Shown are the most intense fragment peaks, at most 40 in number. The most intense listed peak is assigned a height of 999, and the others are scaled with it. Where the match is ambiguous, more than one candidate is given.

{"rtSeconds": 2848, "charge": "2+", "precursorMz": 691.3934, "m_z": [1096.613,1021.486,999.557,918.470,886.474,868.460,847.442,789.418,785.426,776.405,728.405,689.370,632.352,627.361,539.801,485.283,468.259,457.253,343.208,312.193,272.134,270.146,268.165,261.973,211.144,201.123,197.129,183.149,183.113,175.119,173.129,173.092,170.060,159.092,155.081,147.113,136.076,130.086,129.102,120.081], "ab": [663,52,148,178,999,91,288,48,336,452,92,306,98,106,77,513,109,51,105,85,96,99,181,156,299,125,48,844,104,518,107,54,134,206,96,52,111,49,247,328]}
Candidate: ATIPITGTGINPAR
Estimated confidence: 99%
Modified residues: none
Molecular formula: C60H104N18O19
Precursor error: -0.2 ppm
Explained intensity: 55%
Measured neutral mass: 1380.772 Da
Stretches of unproven order: A1-T2, G9-I10, P12-A13
Fragment assignments:
- 155.08: b2-18
- 173.09: b2
- 175.12: y1
- 183.15: internal IP-28
- 211.14: internal IP
- 268.17: b3-18
- 312.19: internal TIP
- 343.21: y3
- 457.25: y4
- 539.80: y11-18^2+
- 627.36: y6
- 728.41: y7
- 785.43: y8
- 868.46: y9-18
- 886.47: y9
- 999.56: y10
- 1096.61: y11

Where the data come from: organism=Arabidopsis thaliana. 10-day liquid-grown seedlings; microsomal fraction, GFP-Trap agarose immunoprecipitation, on-bead trypsin digestion, C18 desalting; LC-MS/MS on Q Exactive HF. Sample conditions: material: seedlings; time: 10 days growth; medium: liquid half-strength Murashige and Skoog with 1% sucrose; extract: microsomal fraction, anti-GFP immunoprecipitation. Digestion was done with trypsin. Instrument and fragmentation method: Q Exactive HF, HCD.